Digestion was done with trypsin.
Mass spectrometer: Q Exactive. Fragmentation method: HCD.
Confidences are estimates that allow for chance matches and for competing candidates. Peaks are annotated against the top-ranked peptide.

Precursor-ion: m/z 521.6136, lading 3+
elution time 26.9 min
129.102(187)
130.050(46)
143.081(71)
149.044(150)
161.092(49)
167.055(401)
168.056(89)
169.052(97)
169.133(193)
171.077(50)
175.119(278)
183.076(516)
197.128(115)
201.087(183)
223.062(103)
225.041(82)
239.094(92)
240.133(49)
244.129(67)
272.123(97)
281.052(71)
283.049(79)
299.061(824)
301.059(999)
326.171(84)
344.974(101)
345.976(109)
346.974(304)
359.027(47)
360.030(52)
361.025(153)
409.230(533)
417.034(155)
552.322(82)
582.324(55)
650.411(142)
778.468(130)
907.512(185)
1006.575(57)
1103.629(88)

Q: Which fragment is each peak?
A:
- y1, 175.119
- y3, 409.230
- y5, 650.411
- y6, 778.468
- y7, 907.512
- y8, 1006.575
- y9, 1103.629
- y9^2, 552.322
- b1, 130.050
- b2, 201.087
- b3, 272.123
- b2-18, 183.076
- a3, 244.129
- internal PVE, 326.171
- internal PVEQK, 582.324

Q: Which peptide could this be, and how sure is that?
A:
  (ac)-SAATSPVEQKLPHR (0.99)

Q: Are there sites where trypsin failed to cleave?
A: 1: after K10.

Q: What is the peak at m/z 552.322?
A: The ion observed at m/z 552.322 is y9^2. It represents the last 9 residues (PVEQKLPHR), charge 2+.

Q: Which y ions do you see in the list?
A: y1, y3, y5, y6, y7, y8 and y9.

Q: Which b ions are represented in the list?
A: b1, b2 and b3.